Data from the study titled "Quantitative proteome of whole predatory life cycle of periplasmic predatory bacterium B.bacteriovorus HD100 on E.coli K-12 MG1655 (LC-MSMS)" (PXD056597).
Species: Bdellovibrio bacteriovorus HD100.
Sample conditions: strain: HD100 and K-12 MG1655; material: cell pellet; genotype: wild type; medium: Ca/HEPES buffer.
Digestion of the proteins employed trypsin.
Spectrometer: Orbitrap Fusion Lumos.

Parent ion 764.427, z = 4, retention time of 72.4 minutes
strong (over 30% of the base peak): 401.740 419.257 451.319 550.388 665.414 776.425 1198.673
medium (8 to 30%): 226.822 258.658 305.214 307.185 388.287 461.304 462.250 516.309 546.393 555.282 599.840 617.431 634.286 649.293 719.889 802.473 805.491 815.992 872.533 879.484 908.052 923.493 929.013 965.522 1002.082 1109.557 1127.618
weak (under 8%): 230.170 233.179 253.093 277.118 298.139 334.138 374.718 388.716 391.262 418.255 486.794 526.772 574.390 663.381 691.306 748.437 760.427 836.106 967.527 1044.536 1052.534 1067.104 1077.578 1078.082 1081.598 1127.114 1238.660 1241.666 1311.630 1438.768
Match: [+304.2071]-NPPYFEGMALK[+304.2071]PEAVHDVK[+304.2071]
Posterior probability: 99%
Explained intensity: 74% | Bond coverage: 16 of 18 | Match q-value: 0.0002 | Protein: Aconitate hydratase (acnA, Q6MIH9) | Residues the ladder does not order: P3-Y4, P12-E13
Fragment ions: 253.093 -> HD internal, 277.118 -> FE internal, 298.139 -> PEA internal, 305.214 -> cleaved tag, 334.138 -> FEG internal, 391.262 -> a1, 401.740 -> y4++, 419.257 -> b1, 451.319 -> y1, 486.794 -> y6++, 516.309 -> b2, 546.393 -> LK[+304.2071] internal, 550.388 -> y2, 599.840 -> y8++, 617.431 -> ALK[+304.2071] internal, 634.286 -> PPYFE internal, 649.293 -> PEAVHD internal, 665.414 -> y3, 691.306 -> PPYFEG internal, 760.427 -> y15+++, 776.425 -> b4, 802.473 -> y4, 815.992 -> y9++, 872.533 -> y10++, 879.484 -> y18+++, 908.052 -> y11++, 923.493 -> b5, 929.013 -> b11++, 1002.082 -> y13++, 1052.534 -> b6, 1077.578 -> b14++, 1078.082 -> b14++ iso1, 1109.557 -> b7, 1127.114 -> b15++, 1127.618 -> b15++ iso1, 1198.673 -> y8, 1311.630 -> b9